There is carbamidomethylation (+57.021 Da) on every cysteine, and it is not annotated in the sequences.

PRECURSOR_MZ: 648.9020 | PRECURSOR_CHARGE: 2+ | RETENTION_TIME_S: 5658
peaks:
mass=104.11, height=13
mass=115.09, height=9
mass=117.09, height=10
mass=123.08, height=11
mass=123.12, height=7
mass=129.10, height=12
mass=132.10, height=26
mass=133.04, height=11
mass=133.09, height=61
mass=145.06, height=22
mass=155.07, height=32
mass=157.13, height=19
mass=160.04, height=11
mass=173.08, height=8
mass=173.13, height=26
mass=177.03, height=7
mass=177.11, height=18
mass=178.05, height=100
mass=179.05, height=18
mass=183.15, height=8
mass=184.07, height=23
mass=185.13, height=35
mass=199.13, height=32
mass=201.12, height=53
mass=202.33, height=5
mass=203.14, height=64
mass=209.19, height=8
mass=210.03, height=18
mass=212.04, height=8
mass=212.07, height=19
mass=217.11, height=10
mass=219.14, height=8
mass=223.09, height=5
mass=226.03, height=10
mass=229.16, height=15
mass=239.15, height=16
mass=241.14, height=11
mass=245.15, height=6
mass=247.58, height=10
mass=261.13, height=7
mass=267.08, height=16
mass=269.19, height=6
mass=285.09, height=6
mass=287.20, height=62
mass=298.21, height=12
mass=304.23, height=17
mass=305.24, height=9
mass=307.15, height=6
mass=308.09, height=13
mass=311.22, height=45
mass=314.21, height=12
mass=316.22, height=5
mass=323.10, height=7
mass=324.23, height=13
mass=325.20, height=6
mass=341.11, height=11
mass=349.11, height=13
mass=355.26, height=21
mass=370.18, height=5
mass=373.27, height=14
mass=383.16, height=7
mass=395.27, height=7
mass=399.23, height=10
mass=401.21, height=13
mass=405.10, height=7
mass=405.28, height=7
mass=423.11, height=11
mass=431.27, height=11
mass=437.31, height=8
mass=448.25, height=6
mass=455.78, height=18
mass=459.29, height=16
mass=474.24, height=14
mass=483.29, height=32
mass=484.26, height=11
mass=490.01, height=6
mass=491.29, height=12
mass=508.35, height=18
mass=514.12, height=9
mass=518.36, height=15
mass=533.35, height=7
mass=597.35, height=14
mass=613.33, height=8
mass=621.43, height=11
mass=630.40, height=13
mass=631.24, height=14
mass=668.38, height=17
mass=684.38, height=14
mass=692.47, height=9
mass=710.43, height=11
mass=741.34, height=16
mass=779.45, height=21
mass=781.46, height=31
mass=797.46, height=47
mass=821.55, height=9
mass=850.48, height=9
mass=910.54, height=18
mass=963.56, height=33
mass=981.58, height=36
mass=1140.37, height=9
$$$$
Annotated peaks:
mz,ion
132.10,y_1 +L
203.14,y_2 +A
316.22,y_3 +L
201.12,b_2 +SL
314.21,b_3 +L
474.24,b_4 +C
797.46,b_7 +PLL
910.54,b_8 +L
981.58,b_9 +A
185.13,y_2-H2O
298.21,y_3-H2O
779.45,b_7-H2O
963.56,b_9-H2O
173.13,a_2
324.23,PLL internal
484.26,LLCP internal
508.35,PLLLA internal
621.43,PLLLAL internal
133.04,C(cam) immonium
ID: SLLCPLLLALAL
Assignment confidence: 99%
Chemical formula: C61H109N13O15S
Precursor error: +0.6 ppm
Bond coverage: 8 of 11
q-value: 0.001
Source protein: Syncollin (Sycn, Q8VCK7)
Stretches of unproven order: S1-L2, P5-L7

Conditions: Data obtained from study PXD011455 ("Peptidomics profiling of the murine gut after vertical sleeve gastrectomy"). Sample species: Mus musculus. The study asks whether raised plasma GLP-1 and PYY after bariatric surgery come from changes in gut hormone production. Peptides were profiled in stomach, intestinal regions and pancreas of mice after vertical sleeve gastrectomy or sham surgery. Conditions of this sample: extract: 80% acetonitrile supernatant, HLB solid phase extraction, reduced and alkylated peptides. The workflow contained no protease digestion step. The spectra were recorded on Q Exactive.